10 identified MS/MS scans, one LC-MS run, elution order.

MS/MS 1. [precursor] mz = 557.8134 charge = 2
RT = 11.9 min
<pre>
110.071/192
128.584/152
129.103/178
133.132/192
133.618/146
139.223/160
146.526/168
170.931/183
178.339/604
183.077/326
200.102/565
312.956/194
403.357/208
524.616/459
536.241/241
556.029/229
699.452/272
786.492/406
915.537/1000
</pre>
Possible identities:
1) AQESSVIKPR - 90%
Identified fragments:
<pre>
110.071/192 = n/a
128.584/152 = n/a
129.103/178 = n/a
133.132/192 = n/a
133.618/146 = n/a
139.223/160 = n/a
146.526/168 = n/a
170.931/183 = n/a
178.339/604 = n/a
183.077/326 = b(2)-NH3
200.102/565 = b(2)
312.956/194 = n/a
403.357/208 = n/a
524.616/459 = n/a
536.241/241 = n/a
556.029/229 = n/a
699.452/272 = y(6)
786.492/406 = y(7)
915.537/1000 = y(8)
</pre>

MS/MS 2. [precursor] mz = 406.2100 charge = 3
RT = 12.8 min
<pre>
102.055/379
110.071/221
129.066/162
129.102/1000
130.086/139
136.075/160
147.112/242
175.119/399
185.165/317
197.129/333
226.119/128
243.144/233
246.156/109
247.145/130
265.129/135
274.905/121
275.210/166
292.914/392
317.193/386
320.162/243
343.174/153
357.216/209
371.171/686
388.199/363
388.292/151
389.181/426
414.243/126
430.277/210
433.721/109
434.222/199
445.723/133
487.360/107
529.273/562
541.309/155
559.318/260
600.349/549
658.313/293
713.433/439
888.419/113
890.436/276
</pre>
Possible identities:
1) KEAEAEEIAAR - 99%
Identified fragments:
<pre>
102.055/379 = immonium E
110.071/221 = n/a
129.066/162 = n/a
129.102/1000 = n/a
130.086/139 = n/a
136.075/160 = n/a
147.112/242 = n/a
175.119/399 = y(1)
185.165/317 = n/a
197.129/333 = n/a
226.119/128 = n/a
243.144/233 = n/a
246.156/109 = y(2)
247.145/130 = n/a
265.129/135 = n/a
274.905/121 = n/a
275.210/166 = n/a
292.914/392 = n/a
317.193/386 = y(3)
320.162/243 = n/a
343.174/153 = n/a
357.216/209 = n/a
371.171/686 = n/a
388.199/363 = n/a
388.292/151 = n/a
389.181/426 = n/a
414.243/126 = n/a
430.277/210 = y(4)
433.721/109 = n/a
434.222/199 = n/a
445.723/133 = n/a
487.360/107 = n/a
529.273/562 = n/a
541.309/155 = y(5)-H2O
559.318/260 = y(5)
600.349/549 = n/a
658.313/293 = n/a
713.433/439 = n/a
888.419/113 = n/a
890.436/276 = n/a
</pre>

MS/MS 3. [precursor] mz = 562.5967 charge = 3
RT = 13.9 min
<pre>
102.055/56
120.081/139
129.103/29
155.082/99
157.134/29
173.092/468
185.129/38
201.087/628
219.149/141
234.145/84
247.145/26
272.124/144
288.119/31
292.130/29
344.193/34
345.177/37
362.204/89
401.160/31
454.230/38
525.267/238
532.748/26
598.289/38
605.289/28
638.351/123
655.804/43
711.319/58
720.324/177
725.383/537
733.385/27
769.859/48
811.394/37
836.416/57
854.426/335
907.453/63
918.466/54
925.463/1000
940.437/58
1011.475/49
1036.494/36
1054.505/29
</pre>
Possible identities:
1) FVEDNYGQKEEATR - 99%
Identified fragments:
<pre>
102.055/56 = immonium E
120.081/139 = immonium F
129.103/29 = n/a
155.082/99 = n/a
157.134/29 = n/a
173.092/468 = n/a
185.129/38 = n/a
201.087/628 = n/a
219.149/141 = a(2)
234.145/84 = n/a
247.145/26 = b(2)
272.124/144 = n/a
288.119/31 = n/a
292.130/29 = n/a
344.193/34 = n/a
345.177/37 = n/a
362.204/89 = n/a
401.160/31 = n/a
454.230/38 = n/a
525.267/238 = n/a
532.748/26 = n/a
598.289/38 = y(10)^2+
605.289/28 = y(5)
638.351/123 = n/a
655.804/43 = y(11)^2+
711.319/58 = y(12)-H2O^2+
720.324/177 = y(12)^2+
725.383/537 = n/a
733.385/27 = y(6)
769.859/48 = y(13)^2+
811.394/37 = n/a
836.416/57 = n/a
854.426/335 = n/a
907.453/63 = n/a
918.466/54 = y(8)
925.463/1000 = n/a
940.437/58 = n/a
1011.475/49 = n/a
1036.494/36 = n/a
1054.505/29 = n/a
</pre>

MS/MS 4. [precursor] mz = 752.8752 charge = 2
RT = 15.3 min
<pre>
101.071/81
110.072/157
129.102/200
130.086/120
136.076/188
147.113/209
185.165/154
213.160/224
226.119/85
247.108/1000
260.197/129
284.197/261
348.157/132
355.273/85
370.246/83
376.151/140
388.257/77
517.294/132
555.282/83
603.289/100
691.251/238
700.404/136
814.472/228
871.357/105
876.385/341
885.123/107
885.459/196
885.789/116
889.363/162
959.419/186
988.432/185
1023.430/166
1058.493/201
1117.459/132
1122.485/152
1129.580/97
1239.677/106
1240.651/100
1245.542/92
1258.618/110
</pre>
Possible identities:
1) LVAVVM[Oxidation]GTDNENAR - 90%
Identified fragments:
<pre>
101.071/81 = n/a
110.072/157 = n/a
129.102/200 = n/a
130.086/120 = n/a
136.076/188 = n/a
147.113/209 = n/a
185.165/154 = a(2)
213.160/224 = b(2)
226.119/85 = n/a
247.108/1000 = n/a
260.197/129 = n/a
284.197/261 = b(3)
348.157/132 = n/a
355.273/85 = n/a
370.246/83 = n/a
376.151/140 = n/a
388.257/77 = n/a
517.294/132 = n/a
555.282/83 = n/a
603.289/100 = y(5)
691.251/238 = n/a
700.404/136 = n/a
814.472/228 = n/a
871.357/105 = n/a
876.385/341 = y(8)
885.123/107 = n/a
885.459/196 = n/a
885.789/116 = n/a
889.363/162 = n/a
959.419/186 = y(9)-CH4SO
988.432/185 = n/a
1023.430/166 = y(9)
1058.493/201 = y(10)-CH4SO
1117.459/132 = n/a
1122.485/152 = y(10)
1129.580/97 = n/a
1239.677/106 = n/a
1240.651/100 = n/a
1245.542/92 = n/a
1258.618/110 = n/a
</pre>

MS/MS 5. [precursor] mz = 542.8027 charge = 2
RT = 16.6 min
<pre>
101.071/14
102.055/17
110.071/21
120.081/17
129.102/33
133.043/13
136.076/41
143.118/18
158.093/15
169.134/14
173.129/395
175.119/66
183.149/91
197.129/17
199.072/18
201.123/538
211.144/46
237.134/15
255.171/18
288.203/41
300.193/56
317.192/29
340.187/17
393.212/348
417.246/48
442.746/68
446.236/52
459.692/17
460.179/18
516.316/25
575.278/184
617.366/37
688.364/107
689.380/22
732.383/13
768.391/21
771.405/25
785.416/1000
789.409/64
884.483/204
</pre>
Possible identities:
1) TVVPIEEAAR - 99%
Identified fragments:
<pre>
101.071/14 = n/a
102.055/17 = immonium E
110.071/21 = n/a
120.081/17 = n/a
129.102/33 = n/a
133.043/13 = n/a
136.076/41 = n/a
143.118/18 = n/a
158.093/15 = y(1)-NH3
169.134/14 = internal-VP-CO
173.129/395 = a(2)
175.119/66 = y(1)
183.149/91 = internal-PI-CO
197.129/17 = internal-VP
199.072/18 = n/a
201.123/538 = b(2)
211.144/46 = internal-PI
237.134/15 = n/a
255.171/18 = n/a
288.203/41 = n/a
300.193/56 = b(3)
317.192/29 = y(3)
340.187/17 = internal-PIE
393.212/348 = y(7)^2+
417.246/48 = n/a
442.746/68 = y(8)^2+
446.236/52 = y(4)
459.692/17 = n/a
460.179/18 = n/a
516.316/25 = n/a
575.278/184 = y(5)
617.366/37 = n/a
688.364/107 = y(6)
689.380/22 = n/a
732.383/13 = n/a
768.391/21 = y(7)-NH3
771.405/25 = n/a
785.416/1000 = y(7)
789.409/64 = n/a
884.483/204 = y(8)
</pre>
Probably mixed in: VHAHDENNEC[Carbamidomethyl]GIGDTVEIR [z=4] - 237.134 (b(2)), 288.203 (y(2)), 417.246 (y(3)), 516.316 (y(4)), 617.366 (y(5)), 789.409 (y(7))

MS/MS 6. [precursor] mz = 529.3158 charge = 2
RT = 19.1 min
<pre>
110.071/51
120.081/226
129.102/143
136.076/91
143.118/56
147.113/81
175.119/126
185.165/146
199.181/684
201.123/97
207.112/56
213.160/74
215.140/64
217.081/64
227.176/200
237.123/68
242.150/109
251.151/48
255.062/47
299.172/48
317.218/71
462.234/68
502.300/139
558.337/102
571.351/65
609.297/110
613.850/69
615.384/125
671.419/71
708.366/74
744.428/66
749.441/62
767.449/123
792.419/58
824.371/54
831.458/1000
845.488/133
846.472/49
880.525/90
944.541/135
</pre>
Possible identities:
1) IISEIGQLGK - 99%
Identified fragments:
<pre>
110.071/51 = n/a
120.081/226 = n/a
129.102/143 = y(1)-H2O
136.076/91 = n/a
143.118/56 = n/a
147.113/81 = y(1)
175.119/126 = n/a
185.165/146 = n/a
199.181/684 = a(2)
201.123/97 = internal-IS
207.112/56 = n/a
213.160/74 = n/a
215.140/64 = n/a
217.081/64 = internal-SE
227.176/200 = b(2)
237.123/68 = n/a
242.150/109 = internal-QL
251.151/48 = n/a
255.062/47 = n/a
299.172/48 = internal-IGQ
317.218/71 = y(3)
462.234/68 = n/a
502.300/139 = y(5)
558.337/102 = n/a
571.351/65 = n/a
609.297/110 = n/a
613.850/69 = n/a
615.384/125 = y(6)
671.419/71 = n/a
708.366/74 = n/a
744.428/66 = y(7)
749.441/62 = n/a
767.449/123 = n/a
792.419/58 = n/a
824.371/54 = n/a
831.458/1000 = y(8)
845.488/133 = n/a
846.472/49 = n/a
880.525/90 = n/a
944.541/135 = y(9)
</pre>

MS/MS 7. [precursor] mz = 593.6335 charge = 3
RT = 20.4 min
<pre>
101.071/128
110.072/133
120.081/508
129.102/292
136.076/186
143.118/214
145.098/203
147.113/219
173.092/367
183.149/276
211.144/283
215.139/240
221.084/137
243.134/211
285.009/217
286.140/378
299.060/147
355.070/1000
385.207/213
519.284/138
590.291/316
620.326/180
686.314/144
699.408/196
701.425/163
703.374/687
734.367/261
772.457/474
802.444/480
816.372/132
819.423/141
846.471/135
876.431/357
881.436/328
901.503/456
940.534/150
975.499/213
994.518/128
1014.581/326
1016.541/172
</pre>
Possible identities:
1) VDGASQQVLFNDSALSK - 90%
Identified fragments:
<pre>
101.071/128 = immonium Q
110.072/133 = n/a
120.081/508 = immonium F
129.102/292 = y(1)-H2O
136.076/186 = n/a
143.118/214 = n/a
145.098/203 = n/a
147.113/219 = y(1)
173.092/367 = n/a
183.149/276 = n/a
211.144/283 = n/a
215.139/240 = n/a
221.084/137 = n/a
243.134/211 = n/a
285.009/217 = n/a
286.140/378 = n/a
299.060/147 = n/a
355.070/1000 = n/a
385.207/213 = n/a
519.284/138 = n/a
590.291/316 = n/a
620.326/180 = y(6)
686.314/144 = b(7)
699.408/196 = n/a
701.425/163 = n/a
703.374/687 = n/a
734.367/261 = y(7)
772.457/474 = n/a
802.444/480 = n/a
816.372/132 = n/a
819.423/141 = n/a
846.471/135 = n/a
876.431/357 = n/a
881.436/328 = y(8)
901.503/456 = n/a
940.534/150 = n/a
975.499/213 = n/a
994.518/128 = y(9)
1014.581/326 = n/a
1016.541/172 = n/a
</pre>

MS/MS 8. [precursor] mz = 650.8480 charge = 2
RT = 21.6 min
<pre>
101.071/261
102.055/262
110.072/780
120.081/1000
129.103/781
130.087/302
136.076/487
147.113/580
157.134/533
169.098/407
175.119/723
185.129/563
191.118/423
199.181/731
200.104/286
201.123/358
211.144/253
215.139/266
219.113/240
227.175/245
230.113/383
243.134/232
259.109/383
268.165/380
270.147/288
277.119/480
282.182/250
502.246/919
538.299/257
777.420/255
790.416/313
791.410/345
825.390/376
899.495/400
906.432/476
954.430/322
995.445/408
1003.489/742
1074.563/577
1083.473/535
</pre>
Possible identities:
1) LAIPDGESVPFR - 90%
Identified fragments:
<pre>
101.071/261 = n/a
102.055/262 = immonium E
110.072/780 = n/a
120.081/1000 = immonium F
129.103/781 = n/a
130.087/302 = n/a
136.076/487 = n/a
147.113/580 = n/a
157.134/533 = a(2)
169.098/407 = n/a
175.119/723 = y(1)
185.129/563 = b(2)
191.118/423 = n/a
199.181/731 = n/a
200.104/286 = n/a
201.123/358 = n/a
211.144/253 = n/a
215.139/266 = n/a
219.113/240 = n/a
227.175/245 = n/a
230.113/383 = n/a
243.134/232 = n/a
259.109/383 = n/a
268.165/380 = n/a
270.147/288 = n/a
277.119/480 = n/a
282.182/250 = internal-AIP
502.246/919 = y(9)^2+
538.299/257 = n/a
777.420/255 = n/a
790.416/313 = n/a
791.410/345 = y(7)
825.390/376 = n/a
899.495/400 = n/a
906.432/476 = y(8)
954.430/322 = n/a
995.445/408 = n/a
1003.489/742 = y(9)
1074.563/577 = n/a
1083.473/535 = n/a
</pre>

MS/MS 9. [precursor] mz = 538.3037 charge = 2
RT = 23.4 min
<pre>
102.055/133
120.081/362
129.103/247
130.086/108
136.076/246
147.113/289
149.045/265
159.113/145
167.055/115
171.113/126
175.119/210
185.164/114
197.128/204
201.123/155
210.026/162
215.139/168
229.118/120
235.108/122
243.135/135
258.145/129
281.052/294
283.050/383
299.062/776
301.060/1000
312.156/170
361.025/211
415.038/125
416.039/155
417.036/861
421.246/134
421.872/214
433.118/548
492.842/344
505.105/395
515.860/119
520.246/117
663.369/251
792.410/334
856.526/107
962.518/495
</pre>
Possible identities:
1) IGIEMLMLR - 90%
Identified fragments:
<pre>
102.055/133 = immonium E
120.081/362 = n/a
129.103/247 = n/a
130.086/108 = n/a
136.076/246 = n/a
147.113/289 = n/a
149.045/265 = n/a
159.113/145 = n/a
167.055/115 = n/a
171.113/126 = b(2)
175.119/210 = y(1)
185.164/114 = n/a
197.128/204 = n/a
201.123/155 = n/a
210.026/162 = n/a
215.139/168 = n/a
229.118/120 = n/a
235.108/122 = n/a
243.135/135 = n/a
258.145/129 = n/a
281.052/294 = n/a
283.050/383 = n/a
299.062/776 = n/a
301.060/1000 = n/a
312.156/170 = n/a
361.025/211 = n/a
415.038/125 = n/a
416.039/155 = n/a
417.036/861 = n/a
421.246/134 = n/a
421.872/214 = n/a
433.118/548 = n/a
492.842/344 = n/a
505.105/395 = n/a
515.860/119 = n/a
520.246/117 = n/a
663.369/251 = y(5)
792.410/334 = y(6)
856.526/107 = n/a
962.518/495 = y(8)
</pre>

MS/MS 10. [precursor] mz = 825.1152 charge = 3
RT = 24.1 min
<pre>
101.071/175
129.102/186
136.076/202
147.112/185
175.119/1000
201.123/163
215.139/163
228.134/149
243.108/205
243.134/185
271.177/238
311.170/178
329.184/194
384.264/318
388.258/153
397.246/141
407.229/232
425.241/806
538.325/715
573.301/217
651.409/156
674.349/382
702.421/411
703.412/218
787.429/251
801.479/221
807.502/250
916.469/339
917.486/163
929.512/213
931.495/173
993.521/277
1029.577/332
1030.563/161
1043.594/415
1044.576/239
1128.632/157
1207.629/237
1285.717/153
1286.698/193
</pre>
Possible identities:
1) LNQYLDIALESGINQVNSIQLK - 90%
Identified fragments:
<pre>
101.071/175 = immonium Q
129.102/186 = y(1)-H2O
136.076/202 = immonium Y
147.112/185 = y(1)
175.119/1000 = n/a
201.123/163 = n/a
215.139/163 = n/a
228.134/149 = b(2)
243.108/205 = n/a
243.134/185 = n/a
271.177/238 = n/a
311.170/178 = internal-SIQ-H2O
329.184/194 = internal-SIQ
384.264/318 = n/a
388.258/153 = y(3)
397.246/141 = n/a
407.229/232 = n/a
425.241/806 = n/a
538.325/715 = n/a
573.301/217 = n/a
651.409/156 = n/a
674.349/382 = n/a
702.421/411 = y(6)
703.412/218 = n/a
787.429/251 = n/a
801.479/221 = y(7)
807.502/250 = n/a
916.469/339 = n/a
917.486/163 = n/a
929.512/213 = n/a
931.495/173 = b(8)
993.521/277 = n/a
1029.577/332 = n/a
1030.563/161 = n/a
1043.594/415 = y(9)
1044.576/239 = b(9)
1128.632/157 = n/a
1207.629/237 = n/a
1285.717/153 = n/a
1286.698/193 = n/a
</pre>
Probably mixed in: HSIM[Oxidation]ENQMDGSVVLEITAETPR [z=3] - 175.119 (y(1)), 573.301 (y(5)), 674.349 (y(6)), 787.429 (y(7)), 1128.632 (y(10))

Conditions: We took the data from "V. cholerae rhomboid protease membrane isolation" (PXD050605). The sample was sourced from Vibrio cholerae O1 biovar El Tor str. N16961. Membrane fractions of Vibrio cholerae wild type, a glpG deletion mutant and an rssP insertion mutant were compared by label-free proteomics. The aim was to find proteins that need the rhomboid proteases GlpG or RssP for membrane localization. Digestion protease: trypsin. Instrument of acquisition: Orbitrap Fusion Lumos.